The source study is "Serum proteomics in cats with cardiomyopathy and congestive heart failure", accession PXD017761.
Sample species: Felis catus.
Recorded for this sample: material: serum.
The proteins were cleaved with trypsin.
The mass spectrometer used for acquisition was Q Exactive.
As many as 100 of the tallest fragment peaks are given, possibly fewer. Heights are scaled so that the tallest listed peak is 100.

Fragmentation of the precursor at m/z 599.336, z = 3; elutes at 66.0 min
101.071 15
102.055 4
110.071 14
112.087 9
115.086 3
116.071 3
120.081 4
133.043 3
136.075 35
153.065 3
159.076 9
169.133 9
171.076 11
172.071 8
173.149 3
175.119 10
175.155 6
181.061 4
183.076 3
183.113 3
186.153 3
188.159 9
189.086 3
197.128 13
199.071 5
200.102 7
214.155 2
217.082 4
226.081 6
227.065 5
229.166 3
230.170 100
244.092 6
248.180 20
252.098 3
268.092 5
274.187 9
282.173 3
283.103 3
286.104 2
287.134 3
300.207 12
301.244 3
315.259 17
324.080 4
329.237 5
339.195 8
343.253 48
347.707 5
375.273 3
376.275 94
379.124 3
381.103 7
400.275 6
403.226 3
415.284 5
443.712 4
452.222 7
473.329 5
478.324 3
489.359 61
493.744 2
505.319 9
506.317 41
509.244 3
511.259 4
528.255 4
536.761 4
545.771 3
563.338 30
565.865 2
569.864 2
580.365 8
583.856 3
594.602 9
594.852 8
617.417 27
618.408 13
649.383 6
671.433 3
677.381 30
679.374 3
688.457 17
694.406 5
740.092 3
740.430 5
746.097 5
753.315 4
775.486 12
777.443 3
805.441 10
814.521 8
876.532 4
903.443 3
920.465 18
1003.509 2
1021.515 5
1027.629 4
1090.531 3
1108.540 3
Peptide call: (tmt)-IYGNQDTSAQLK(tmt)
Confidence: confident
Modifications: a TMT 6/10/11-plex tag on the N-terminus and a TMT 6/10/11-plex tag on K12; Calculated monoisotopic mass: 1794.9882 Da; Matched intensity: 64%; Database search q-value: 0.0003; Protein match: Inter-alpha-trypsin inhibitor heavy chain 2 (ITIH2, A0ABI7Y5K4); Residues: 476-487; Taxon: Felis catus
Peak annotations: 230.17 [tag ion] | 376.28 [y1] | 489.36 [y2] | 343.25 [b1] | 506.32 [b2] | 136.08 [imm. Y] | 563.34 [b3] | 677.38 [b4] | 617.42 [y3] | 920.47 [b6] | 315.26 [a1] | 688.46 [y4] | 101.07 [imm. Q] | 775.49 [y5] | 171.08 [internal TS-H2O] | 805.44 [b5] | 159.08 [internal SA] | 172.07 [internal GN] | 200.10 [internal AQ] | 244.09 [internal QD] | 649.38 [a4] | 1021.52 [b7] | 199.07 [internal DT-H2O] | 217.08 [internal DT] | 876.53 [y6] | 777.44 [a5] | 189.09 [internal TS] | 1090.53 [b8-H2O] | 671.43 [y4-NH3] | 903.44 [b6-NH3] | 287.13 [internal SAQ] | 1108.54 [b8] | 478.32 [a2] | 1003.51 [b7-H2O]